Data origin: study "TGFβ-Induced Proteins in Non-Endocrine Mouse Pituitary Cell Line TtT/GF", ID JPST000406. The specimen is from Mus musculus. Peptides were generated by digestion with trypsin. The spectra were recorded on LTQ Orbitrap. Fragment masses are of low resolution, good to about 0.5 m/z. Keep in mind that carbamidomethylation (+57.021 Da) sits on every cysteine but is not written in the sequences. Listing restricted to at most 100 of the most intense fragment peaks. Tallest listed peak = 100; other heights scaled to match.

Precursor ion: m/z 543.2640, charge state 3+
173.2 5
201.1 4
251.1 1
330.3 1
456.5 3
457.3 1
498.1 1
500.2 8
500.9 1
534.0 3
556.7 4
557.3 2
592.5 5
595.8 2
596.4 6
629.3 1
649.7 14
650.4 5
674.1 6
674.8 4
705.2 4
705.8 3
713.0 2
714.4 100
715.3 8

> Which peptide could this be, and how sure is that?
- SLEDALSSDTSGHFR[Label:13C(6)]: 0.99

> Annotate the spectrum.
- y13^2, 714.4
- y12^2, 649.7
- y9^2, 500.2
- a2, 173.2
- y11^2, 592.5
- b2, 201.1
- y10^2, 556.7
- b6, 629.3

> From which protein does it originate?
Annexin A6 (Anxa6, P14824), residues 484 to 498 (shared; other genes: 1).

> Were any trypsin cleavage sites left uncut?
No, none.

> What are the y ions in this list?
y9, y10, y11, y12 and y13.